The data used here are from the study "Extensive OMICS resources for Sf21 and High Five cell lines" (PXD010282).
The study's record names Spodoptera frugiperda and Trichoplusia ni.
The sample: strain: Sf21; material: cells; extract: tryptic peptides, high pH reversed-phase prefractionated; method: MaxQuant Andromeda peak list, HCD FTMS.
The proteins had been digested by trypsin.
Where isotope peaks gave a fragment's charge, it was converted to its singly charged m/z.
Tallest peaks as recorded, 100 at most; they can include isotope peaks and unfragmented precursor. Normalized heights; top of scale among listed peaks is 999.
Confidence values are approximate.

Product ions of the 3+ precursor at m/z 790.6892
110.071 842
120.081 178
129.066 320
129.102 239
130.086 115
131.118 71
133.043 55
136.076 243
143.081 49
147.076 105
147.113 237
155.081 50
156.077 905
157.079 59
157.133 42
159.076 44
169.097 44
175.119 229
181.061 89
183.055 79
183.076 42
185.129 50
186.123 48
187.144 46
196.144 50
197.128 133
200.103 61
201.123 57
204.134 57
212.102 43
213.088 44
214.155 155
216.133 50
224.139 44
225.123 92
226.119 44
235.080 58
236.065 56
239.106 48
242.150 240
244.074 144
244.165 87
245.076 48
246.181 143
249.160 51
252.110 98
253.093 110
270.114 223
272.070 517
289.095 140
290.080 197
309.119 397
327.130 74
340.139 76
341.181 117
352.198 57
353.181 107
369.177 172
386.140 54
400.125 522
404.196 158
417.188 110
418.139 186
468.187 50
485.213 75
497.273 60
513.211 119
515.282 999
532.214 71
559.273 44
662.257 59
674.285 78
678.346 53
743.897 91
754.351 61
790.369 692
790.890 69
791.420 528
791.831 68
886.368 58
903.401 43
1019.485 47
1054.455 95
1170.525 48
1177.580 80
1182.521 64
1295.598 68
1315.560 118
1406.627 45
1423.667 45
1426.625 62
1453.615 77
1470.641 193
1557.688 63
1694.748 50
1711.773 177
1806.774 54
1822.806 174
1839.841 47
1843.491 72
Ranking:
  EC(+57.02)QIQLQGNEQRPDAADFNH - confident
Modifications: carbamidomethylation on C2
Elemental formula: C97H148N32O36S
Calculated mass: 2369.0455 Da
Explained intensity: 36%
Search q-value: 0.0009
Specificity: one end was not made by the enzyme
Order not shown by the fragments: E1-C2, L6-Q7, G8-E10, Q11-R12, P13-D14, F18-N19
What each peak is: 110.071: Imm-H, 120.081: Imm-F, 133.043: Imm-C(cam), 156.077: y1, 157.079: y1 isotope, 252.110: y2-H2O, 253.093: y2-NH3, 272.070: b2-H2O, 290.080: b2, 400.125: b3-H2O, 417.188: y3, 418.139: b3, 513.211: b4-H2O, 532.214: y4, 674.285: y6, 754.351: b6-H2O, 886.368: y8, 1054.455: b9-NH3, 1170.525: y10, 1182.521: b10-H2O, 1453.615: y13-NH3, 1470.641: y13, 1694.748: y15-NH3, 1711.773: y15, 1822.806: y16-NH3, 1839.841: y16